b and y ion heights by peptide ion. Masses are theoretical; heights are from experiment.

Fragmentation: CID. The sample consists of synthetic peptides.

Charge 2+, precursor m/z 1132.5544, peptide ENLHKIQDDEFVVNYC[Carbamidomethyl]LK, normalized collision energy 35
	357.1768 | 1 = b3
	420.2275 | 23 = y3
	494.2358 | 20 = b4
	547.2673 | 3 = b9²⁺
	583.2908 | 36 = y4
	586.2944 | 3 = y9²⁺
	622.3307 | 30 = b5
	643.8079 | 1 = y10²⁺
	685.3228 | 2 = b11²⁺
	697.3338 | 82 = y5
	701.3214 | 5 = y11²⁺
	734.8570 | 9 = b12²⁺
	735.4148 | 31 = b6
	765.3506 | 3 = y12²⁺
	784.3912 | 1 = b13²⁺
	796.4022 | 83 = y6
	821.8927 | 1 = y13²⁺
	841.4127 | 7 = b14²⁺
	863.4734 | 27 = b7
	885.9402 | 27 = y14²⁺
	895.4706 | 39 = y7
	922.9443 | 8 = b15²⁺
	954.4697 | 68 = y15²⁺
	978.5003 | 67 = b8
	1011.0117 | 17 = y16²⁺
	1042.5391 | 48 = y8
	1059.5017 | 52 = b17²⁺
	1093.5272 | 46 = b9
	1171.5817 | 75 = y9
	1222.5698 | 12 = b10
	1286.6085 | 100 = y10
	1369.6383 | 14 = b11
	1401.6355 | 50 = y11
	1468.7067 | 42 = b12
	1529.6941 | 59 = y12
	1567.7751 | 44 = b13
	1642.7781 | 83 = y13
	1681.8180 | 10 = b14
	1770.8730 | 25 = y14
	1844.8813 | 10 = b15
	1907.9320 | 3 = y15

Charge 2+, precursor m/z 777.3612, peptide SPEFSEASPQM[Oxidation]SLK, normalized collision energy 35
	260.1969 | 1 = y2
	314.1347 | 9 = b3
	347.2289 | 4 = y3
	403.7075 | 1 = y7²⁺
	461.2031 | 13 = b4
	494.2643 | 5 = y4
	503.7473 | 1 = y9²⁺
	547.2634 | 1 = y10²⁺
	548.2351 | 8 = b5
	620.7975 | 2 = y11²⁺
	622.3229 | 2 = y5
	677.2777 | 20 = b6
	685.3188 | 5 = y12²⁺
	719.3756 | 100 = y6
	733.8452 | 9 = y13²⁺
	748.3148 | 37 = b7
	806.4077 | 91 = y7
	835.3469 | 28 = b8
	877.4448 | 57 = y8
	932.3996 | 1 = b9
	1006.4874 | 30 = y9
	1060.4581 | 5 = b10
	1093.5194 | 56 = y10
	1207.4935 | 5 = b11
	1240.5878 | 20 = y11
	1294.5256 | 1 = b12
	1369.6304 | 3 = y12
	1407.6096 | 10 = b13

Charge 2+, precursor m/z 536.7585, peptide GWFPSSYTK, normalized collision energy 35
	244.1080 | 42 = b2
	248.1605 | 2 = y2
	341.6740 | 1 = y6²⁺
	391.1765 | 39 = b3
	411.2238 | 1 = y3
	415.2082 | 15 = y7²⁺
	488.2292 | 3 = b4
	498.2558 | 1 = y4
	508.2478 | 2 = y8²⁺
	575.2612 | 1 = b5
	585.2878 | 3 = y5
	662.2933 | 1 = b6
	682.3406 | 100 = y6
	825.3566 | 12 = b7
	829.4091 | 68 = y7
	926.4043 | 2 = b8
	1015.4883 | 1 = y8

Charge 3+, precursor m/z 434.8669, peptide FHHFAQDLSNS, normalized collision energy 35
	143.0709 | 1 = b2²⁺
	211.6004 | 1 = b3²⁺
	220.0928 | 5 = y2
	285.1346 | 7 = b2
	307.1248 | 15 = y3
	320.6532 | 43 = b5²⁺
	384.6824 | 19 = b6²⁺
	420.2089 | 17 = y4
	422.1935 | 8 = b3
	442.1959 | 28 = b7²⁺
	498.7379 | 86 = b8²⁺
	535.2358 | 1 = y5
	569.2619 | 13 = b4
	578.2625 | 1 = y10²⁺
	599.2755 | 100 = b10²⁺
	640.2991 | 5 = b5
	734.3315 | 1 = y7
	768.3576 | 1 = b6
	883.3846 | 3 = b7
	996.4686 | 1 = b8

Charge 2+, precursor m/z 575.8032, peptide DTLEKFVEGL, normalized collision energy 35
	189.1234 | 30 = y2
	217.0819 | 10 = b2
	294.1554 | 1 = b5²⁺
	318.1660 | 26 = y3
	330.1660 | 6 = b3
	367.6896 | 1 = b6²⁺
	411.2238 | 1 = y7²⁺
	417.2238 | 7 = b7²⁺
	417.2344 | 7 = y4
	459.2086 | 31 = b4
	467.7658 | 43 = y8²⁺
	481.7451 | 4 = b8²⁺
	510.2558 | 12 = b9²⁺
	518.2897 | 3 = y9²⁺
	564.3028 | 21 = y5
	587.3035 | 8 = b5
	692.3978 | 40 = y6
	734.3719 | 9 = b6
	821.4404 | 52 = y7
	833.4404 | 83 = b7
	934.5244 | 38 = y8
	962.4829 | 100 = b8
	1019.5044 | 24 = b9
	1035.5721 | 1 = y9